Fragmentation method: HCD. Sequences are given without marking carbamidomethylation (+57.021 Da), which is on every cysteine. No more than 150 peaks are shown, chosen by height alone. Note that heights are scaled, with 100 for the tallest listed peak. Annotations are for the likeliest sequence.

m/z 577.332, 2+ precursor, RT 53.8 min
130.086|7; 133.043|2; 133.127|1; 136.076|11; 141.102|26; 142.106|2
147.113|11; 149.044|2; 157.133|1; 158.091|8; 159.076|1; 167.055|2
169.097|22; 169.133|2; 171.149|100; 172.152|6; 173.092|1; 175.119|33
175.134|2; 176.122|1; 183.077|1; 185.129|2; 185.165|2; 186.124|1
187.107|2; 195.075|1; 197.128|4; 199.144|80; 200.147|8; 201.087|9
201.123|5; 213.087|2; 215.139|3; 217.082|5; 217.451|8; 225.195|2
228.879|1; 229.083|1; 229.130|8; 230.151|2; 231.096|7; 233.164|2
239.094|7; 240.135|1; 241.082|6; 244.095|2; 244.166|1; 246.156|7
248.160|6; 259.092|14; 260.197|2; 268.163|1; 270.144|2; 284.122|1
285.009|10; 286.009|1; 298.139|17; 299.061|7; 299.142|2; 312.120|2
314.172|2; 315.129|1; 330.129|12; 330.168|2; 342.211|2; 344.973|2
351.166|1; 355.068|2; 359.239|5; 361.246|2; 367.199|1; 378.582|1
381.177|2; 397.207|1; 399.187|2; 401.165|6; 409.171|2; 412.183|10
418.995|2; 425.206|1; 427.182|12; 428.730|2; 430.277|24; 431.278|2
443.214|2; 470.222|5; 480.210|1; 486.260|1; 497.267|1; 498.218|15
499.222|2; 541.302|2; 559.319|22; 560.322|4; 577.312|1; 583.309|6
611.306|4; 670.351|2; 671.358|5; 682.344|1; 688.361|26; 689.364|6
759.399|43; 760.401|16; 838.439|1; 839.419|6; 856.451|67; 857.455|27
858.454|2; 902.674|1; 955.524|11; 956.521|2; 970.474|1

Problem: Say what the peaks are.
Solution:
m/z 141.102: int(PA-28)
m/z 142.106: int(PA-28) isotope
m/z 157.133: int(AL-28)
m/z 158.091: y1-17
m/z 169.097: int(PA)
m/z 169.133: int(VP-28)
m/z 171.149: a2
m/z 172.152: a2 isotope
m/z 173.092: int(AE-28)
m/z 175.119: y1
m/z 176.122: y1 isotope
m/z 183.077: int(AE-18)
m/z 185.129: int(AL)
m/z 197.128: int(VP)
m/z 199.144: b2
m/z 200.147: b2 isotope
m/z 201.087: int(AE)
m/z 229.130: y2-17
m/z 231.096: int(EE-28)
m/z 241.082: int(EE-18)
m/z 246.156: y2
m/z 259.092: int(EE)
m/z 268.163: int(VPA)
m/z 298.139: int(PAE)
m/z 299.142: int(PAE) isotope
m/z 312.120: int(AEE-18)
m/z 314.172: int(EAL)
m/z 330.129: int(AEE)
m/z 342.211: y3-17
m/z 359.239: y3
m/z 397.207: int(VPAE)
m/z 401.165: int(AEEA)
m/z 427.182: int(PAEE)
m/z 428.730: y8^2+
m/z 430.277: y4
m/z 431.278: y4 isotope
m/z 443.214: int(EEAL)
m/z 498.218: int(PAEEA)
m/z 499.222: int(PAEEA) isotope
m/z 559.319: y5
m/z 560.322: y5 isotope
m/z 611.306: int(PAEEAL)
m/z 670.351: y6-18
m/z 688.361: y6
m/z 689.364: y6 isotope
m/z 759.399: y7
m/z 760.401: y7 isotope
m/z 838.439: y8-18
m/z 839.419: y8-17
m/z 856.451: y8
m/z 857.455: y8 isotope
m/z 858.454: y8 2nd isotope
m/z 955.524: y9
m/z 956.521: y9 isotope

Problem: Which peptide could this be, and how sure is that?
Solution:
#1 VVVPAEEALAR - 99%

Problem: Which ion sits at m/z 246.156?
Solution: Peak at m/z 246.156, assigned y2: the last 2 residues (AR), charge 1+.

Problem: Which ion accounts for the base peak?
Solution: m/z 171.149 represents a2, namely the first 2 residues (VV), charge 1+, minus CO.

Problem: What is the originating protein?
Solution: Retinol-binding protein 3 (RBP3, P10745), residues 1215 to 1225.

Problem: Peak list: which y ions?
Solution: y1, y2, y3, y4, y5, y6, y7, y8 and y9.